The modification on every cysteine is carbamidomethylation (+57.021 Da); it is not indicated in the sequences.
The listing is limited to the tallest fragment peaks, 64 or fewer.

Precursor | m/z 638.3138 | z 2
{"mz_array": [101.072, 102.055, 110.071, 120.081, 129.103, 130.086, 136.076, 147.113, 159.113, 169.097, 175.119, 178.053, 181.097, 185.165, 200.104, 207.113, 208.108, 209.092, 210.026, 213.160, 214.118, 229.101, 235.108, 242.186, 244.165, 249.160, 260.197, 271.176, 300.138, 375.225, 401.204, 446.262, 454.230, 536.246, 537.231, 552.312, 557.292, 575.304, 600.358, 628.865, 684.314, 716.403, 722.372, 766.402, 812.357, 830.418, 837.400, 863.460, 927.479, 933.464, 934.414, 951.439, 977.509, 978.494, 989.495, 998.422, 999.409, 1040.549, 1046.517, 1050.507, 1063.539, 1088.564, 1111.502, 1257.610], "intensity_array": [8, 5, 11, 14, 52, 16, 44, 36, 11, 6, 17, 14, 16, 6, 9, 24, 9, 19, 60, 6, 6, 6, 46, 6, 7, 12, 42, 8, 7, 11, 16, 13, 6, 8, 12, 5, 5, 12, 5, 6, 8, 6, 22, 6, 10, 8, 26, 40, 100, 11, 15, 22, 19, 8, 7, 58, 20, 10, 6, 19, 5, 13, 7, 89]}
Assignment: QPVNDFEADLK, very high, 99%
Modifications: none
Matched intensity: 40%
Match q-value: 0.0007
From protein: Calponin domain containing protein (ACA1_109720, L8HKT1)
Observed mass: 1274.613 Da
Explained peaks: y1 = 147.113 | y2 = 260.197 | y3 = 375.225 | y4 = 446.262 | y5 = 575.304 | y6 = 722.372 | y7 = 837.400 | y8 = 951.439 | y9 = 1050.507 | y1-H2O = 129.103 | y1-NH3 = 130.086 | y2-H2O = 242.186 | y5-H2O = 557.292 | y8-NH3 = 934.414 | b2-H2O = 208.108 | b2-NH3 = 209.092 | b5-H2O = 536.246 | b5-NH3 = 537.231 | b7-H2O = 812.357 | b9-H2O = 998.422 | b9-NH3 = 999.409 | b10-H2O = 1111.502 | a1 = 101.072 | immonium E = 102.055 | immonium F = 120.081

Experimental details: The origin of the sample is Acanthamoeba castellanii str. Neff. The sample: strain: Neff; material: purified mature cyst walls. Proteolytic enzyme: trypsin.